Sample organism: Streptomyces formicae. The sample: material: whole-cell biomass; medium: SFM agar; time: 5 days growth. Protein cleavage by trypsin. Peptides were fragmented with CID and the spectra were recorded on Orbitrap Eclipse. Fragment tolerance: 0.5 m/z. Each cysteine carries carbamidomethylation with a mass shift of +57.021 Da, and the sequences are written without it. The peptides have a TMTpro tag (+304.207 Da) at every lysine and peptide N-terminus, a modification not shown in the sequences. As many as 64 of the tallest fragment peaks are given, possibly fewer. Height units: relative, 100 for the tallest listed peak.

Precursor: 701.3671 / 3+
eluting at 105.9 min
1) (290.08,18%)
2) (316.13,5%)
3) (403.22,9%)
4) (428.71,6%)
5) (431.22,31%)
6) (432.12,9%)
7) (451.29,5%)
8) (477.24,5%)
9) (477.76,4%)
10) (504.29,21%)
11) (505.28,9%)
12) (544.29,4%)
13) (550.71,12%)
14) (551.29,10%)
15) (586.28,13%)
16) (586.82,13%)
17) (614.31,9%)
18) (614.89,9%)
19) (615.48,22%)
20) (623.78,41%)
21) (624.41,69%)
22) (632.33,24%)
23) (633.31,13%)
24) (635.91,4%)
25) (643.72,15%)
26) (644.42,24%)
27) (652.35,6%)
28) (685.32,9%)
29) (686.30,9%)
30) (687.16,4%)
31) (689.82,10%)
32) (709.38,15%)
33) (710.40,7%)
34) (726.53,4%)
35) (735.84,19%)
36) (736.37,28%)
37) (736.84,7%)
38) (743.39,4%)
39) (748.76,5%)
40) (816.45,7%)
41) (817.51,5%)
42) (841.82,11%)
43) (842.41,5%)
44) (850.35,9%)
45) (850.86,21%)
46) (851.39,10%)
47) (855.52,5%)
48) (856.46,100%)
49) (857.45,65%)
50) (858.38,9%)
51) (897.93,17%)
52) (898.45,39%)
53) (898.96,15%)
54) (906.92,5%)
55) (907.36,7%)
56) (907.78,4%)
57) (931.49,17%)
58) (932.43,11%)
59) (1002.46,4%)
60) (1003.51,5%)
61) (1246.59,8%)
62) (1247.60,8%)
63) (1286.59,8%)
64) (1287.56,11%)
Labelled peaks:
* 290.08 = y2
* 403.22 = y3
* 504.29 = y4
* 632.33 = y5
* 816.45 = y7
* 931.49 = y8
* 1002.46 = y9
* 1246.59 = y11
* 623.78 = y11^2
* 652.35 = b3
* 709.38 = b4
* 856.46 = b5
* 586.28 = b8^2
* 1286.59 = b9
* 643.72 = b9^2
* 736.37 = b11^2
* 850.86 = b13^2
* 906.92 = b14^2
* 614.31 = y5-H2O
* 685.32 = y6-H2O
* 614.89 = y11-H2O^2
* 898.45 = b14-H2O^2
* 624.41 = a3
* 710.40 = b4 iso1
* 857.45 = b5 iso1
* 932.43 = y8 iso1
Call: EAFGFPFADIAQTLDR
Assignment confidence: 99%
Mods: only the fixed ones; Share of listed intensity explained: 62%; Protein match: Putative ECF-sigma factor (KY5_0417c, A0A291Q1R2); Location: 153-168; Precursor neutral mass: 2101.079 Da; Order taken from the database: E1-F3, P6-F7, I10-A11, D15-R16